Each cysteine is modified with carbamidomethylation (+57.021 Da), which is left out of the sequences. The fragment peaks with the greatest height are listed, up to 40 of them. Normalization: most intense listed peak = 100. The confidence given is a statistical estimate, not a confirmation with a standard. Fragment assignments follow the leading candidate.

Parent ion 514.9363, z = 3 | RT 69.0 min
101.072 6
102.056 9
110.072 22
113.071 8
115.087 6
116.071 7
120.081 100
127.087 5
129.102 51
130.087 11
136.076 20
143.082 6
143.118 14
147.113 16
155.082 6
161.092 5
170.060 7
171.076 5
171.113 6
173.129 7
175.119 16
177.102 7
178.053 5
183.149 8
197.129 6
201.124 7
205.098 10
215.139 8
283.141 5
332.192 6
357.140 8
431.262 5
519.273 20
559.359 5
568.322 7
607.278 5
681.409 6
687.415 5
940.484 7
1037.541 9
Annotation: y1 +K 147.11; y3 +NA 332.19; y4 +V 431.26; y5 +H 568.32; y6 +L 681.41; y9 +GSD 940.48; y10 +P 1037.54; y10^2+ 519.27; b2 +FG 205.10; y1-H2O 129.10; y1-NH3 130.09; y2-NH3 201.12; a2 177.10; internal PG-CO 127.09; internal GI-CO 143.12; internal PG 155.08; internal GI 171.11; internal PGSD 357.14; immonium H 110.07; immonium F 120.08
Ranking:
- FGISTPGSDLHVNAK: secure, 99%
Modified residues: none; Precursor mass error: +2.1 ppm; From protein: Neuroblast differentiation-associated protein AHNAK (AHNAK, Q09666); Measured neutral mass: 1541.787 Da; Stretches of unproven order: F1-G2, I3-T5, G7-D9, N13-A14

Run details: In terms of species, the sample is from Homo sapiens. Conditions of this sample: material: peripheral blood mononuclear cells; treatment: inflammatory stimulation; extract: cytoplasmic protein fraction; method: Q Exactive, shotgun LC-MS/MS. The fragments were produced by HCD.